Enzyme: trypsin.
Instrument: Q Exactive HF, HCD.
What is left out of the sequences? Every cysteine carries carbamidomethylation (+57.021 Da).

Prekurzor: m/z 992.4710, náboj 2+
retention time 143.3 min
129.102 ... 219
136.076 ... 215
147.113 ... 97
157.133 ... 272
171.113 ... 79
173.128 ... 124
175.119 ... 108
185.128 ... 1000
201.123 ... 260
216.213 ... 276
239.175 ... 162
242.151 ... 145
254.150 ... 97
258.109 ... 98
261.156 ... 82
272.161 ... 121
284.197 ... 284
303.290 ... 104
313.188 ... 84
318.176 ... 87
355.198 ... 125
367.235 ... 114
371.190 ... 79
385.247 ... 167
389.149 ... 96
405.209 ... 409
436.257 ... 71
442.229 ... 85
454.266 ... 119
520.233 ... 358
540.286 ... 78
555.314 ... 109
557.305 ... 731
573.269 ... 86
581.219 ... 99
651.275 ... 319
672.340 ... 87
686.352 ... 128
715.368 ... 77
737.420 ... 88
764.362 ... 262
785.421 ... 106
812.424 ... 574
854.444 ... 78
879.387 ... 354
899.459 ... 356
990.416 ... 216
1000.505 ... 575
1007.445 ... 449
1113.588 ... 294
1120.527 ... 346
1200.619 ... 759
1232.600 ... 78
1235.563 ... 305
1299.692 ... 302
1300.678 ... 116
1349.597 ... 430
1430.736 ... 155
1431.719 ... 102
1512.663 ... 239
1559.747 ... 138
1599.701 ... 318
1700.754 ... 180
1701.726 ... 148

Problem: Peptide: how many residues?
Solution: Residue count: 18.

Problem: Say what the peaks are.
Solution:
147.113 → y1 +K
261.156 → y2 +N
318.176 → y3 +G
405.209 → y4 +S
520.233 → y5 +D
651.275 → y6 +M
764.362 → y7 +L
879.387 → y8 +D
1007.445 → y9 +Q
1120.527 → y10 +I
1235.563 → y11 +D
1349.597 → y12 +N
1512.663 → y13 +Y
1599.701 → y14 +S
1700.754 → y15 +T
185.128 → b2 +LA
284.197 → b3 +V
385.247 → b4 +T
129.102 → y1-H2O
990.416 → y9-NH3
367.235 → b4-H2O
454.266 → b5-H2O
157.133 → a2
171.113 → internal AV
173.128 → internal VT-CO
201.123 → internal VT
242.151 → internal IQ
254.150 → internal AVT-H2O
272.161 → internal AVT
136.076 → imm. Y

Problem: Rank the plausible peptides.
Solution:
1) LAVTSYNDIQDLMDSGNK (prob. 99%)

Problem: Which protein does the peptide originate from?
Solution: Kinesin-like protein KIF1A (KIF1A, Q12756), residues 184 to 201.

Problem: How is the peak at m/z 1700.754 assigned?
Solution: m/z 1700.754: y15, the last 15 residues (TSYNDIQDLMDSGNK), charge 1+.

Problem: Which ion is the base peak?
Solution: Peak at m/z 185.128, assigned b2: the first 2 residues (LA), charge 1+.